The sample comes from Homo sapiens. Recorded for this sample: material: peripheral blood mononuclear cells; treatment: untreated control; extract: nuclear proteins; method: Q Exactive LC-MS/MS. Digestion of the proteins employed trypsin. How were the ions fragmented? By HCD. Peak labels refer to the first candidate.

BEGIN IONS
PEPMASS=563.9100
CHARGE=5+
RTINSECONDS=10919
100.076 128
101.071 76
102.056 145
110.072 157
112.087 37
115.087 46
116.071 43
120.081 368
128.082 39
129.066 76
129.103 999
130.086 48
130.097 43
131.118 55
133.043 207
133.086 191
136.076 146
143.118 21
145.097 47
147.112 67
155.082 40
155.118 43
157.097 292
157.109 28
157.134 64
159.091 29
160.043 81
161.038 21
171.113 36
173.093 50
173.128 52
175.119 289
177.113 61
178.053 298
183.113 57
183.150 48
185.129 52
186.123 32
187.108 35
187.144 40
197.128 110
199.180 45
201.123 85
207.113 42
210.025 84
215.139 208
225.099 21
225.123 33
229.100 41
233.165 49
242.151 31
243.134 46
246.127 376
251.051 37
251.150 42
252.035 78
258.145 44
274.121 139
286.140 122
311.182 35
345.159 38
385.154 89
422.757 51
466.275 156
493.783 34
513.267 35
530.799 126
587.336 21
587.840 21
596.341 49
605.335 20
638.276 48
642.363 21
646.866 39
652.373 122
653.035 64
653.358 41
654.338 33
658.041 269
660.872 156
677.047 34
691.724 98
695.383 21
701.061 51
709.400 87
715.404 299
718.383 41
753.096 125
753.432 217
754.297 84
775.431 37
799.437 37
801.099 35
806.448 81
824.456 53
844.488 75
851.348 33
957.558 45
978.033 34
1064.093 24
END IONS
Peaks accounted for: y1 +R = 175.119 | y7(2+) = 422.757 | y8(2+) +S = 466.275 | y8(3+) = 311.182 | y9(2+) +E = 530.799 | y10(2+) +L = 587.336 | y11(2+) +F = 660.872 | y12(2+) +D = 718.383 | y17(3+) = 658.041 | y18(3+) +T = 691.724 | y19(3+) +A = 715.404 | y20(3+) +I = 753.096 | y21(3+) +C(cam) = 806.448 | b2 +GV = 157.097 | b3 +E = 286.140 | y1-H2O = 157.109 | y5-NH3 = 642.363 | y17-NH3(2+) = 978.033 | y19-NH3(2+) = 1064.093 | a2 = 129.103 | a3 = 258.145 | internal-AT-CO = 145.097 | internal-PG = 155.082 | internal-IA-CO = 157.134 | internal-AT = 173.093 | internal-IA = 185.129 | internal-GK = 186.123 | internal-EI-CO = 215.139 | internal-EI-H2O = 225.123 | internal-EI = 243.134 | internal-IC(cam)-CO = 246.127 | internal-IC(cam) = 274.121 | internal-C(cam)IA = 345.159 | internal-PGRLID = 652.373 | immonium E = 102.056 | immonium R-NH3 = 112.087 | immonium F = 120.081 | immonium C(cam) = 133.043 | y10(2+) iso1 = 587.840 | y20(3+) iso1 = 753.432
Candidate: GVEIC(cam)IATPGRLIDFLESGKTNLRR (confident)
Modified residues: carbamidomethylation on C5 | Calculated mass: 2814.5174 Da | Mass error: -1.4 ppm | Backbone bonds with an ion: 14 of 24 | Protein match: Probable ATP-dependent RNA helicase DDX17 (DDX17, Q92841) | Organism: Homo sapiens | Neutral mass: 2814.514 Da